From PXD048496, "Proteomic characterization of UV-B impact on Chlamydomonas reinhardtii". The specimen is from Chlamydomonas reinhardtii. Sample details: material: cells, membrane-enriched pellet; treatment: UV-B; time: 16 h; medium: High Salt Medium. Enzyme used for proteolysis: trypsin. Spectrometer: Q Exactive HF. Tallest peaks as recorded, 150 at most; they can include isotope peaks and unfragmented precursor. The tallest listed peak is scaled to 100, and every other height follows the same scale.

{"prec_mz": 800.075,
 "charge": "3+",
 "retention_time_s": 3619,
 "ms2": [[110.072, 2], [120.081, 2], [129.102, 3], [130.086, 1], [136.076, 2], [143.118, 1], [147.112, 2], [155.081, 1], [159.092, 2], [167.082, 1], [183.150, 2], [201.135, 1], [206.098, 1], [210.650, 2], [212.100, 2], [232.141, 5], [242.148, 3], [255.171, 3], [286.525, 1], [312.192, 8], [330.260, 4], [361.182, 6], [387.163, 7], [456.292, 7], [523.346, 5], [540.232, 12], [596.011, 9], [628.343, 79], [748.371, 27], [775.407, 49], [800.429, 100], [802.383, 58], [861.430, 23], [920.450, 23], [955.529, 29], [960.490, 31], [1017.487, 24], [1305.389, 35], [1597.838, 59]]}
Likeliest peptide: KDLYNNIVLSGGTTM(ox)FPGIADR - 0.60
Measured neutral mass: 2397.203 Da
Labelled peaks: imm(F) at 120.081; imm(Y) at 136.076; int GIA at 242.148; y3 at 361.182; y6 at 628.343; b6 at 748.371; y7 at 775.407; b7 at 861.430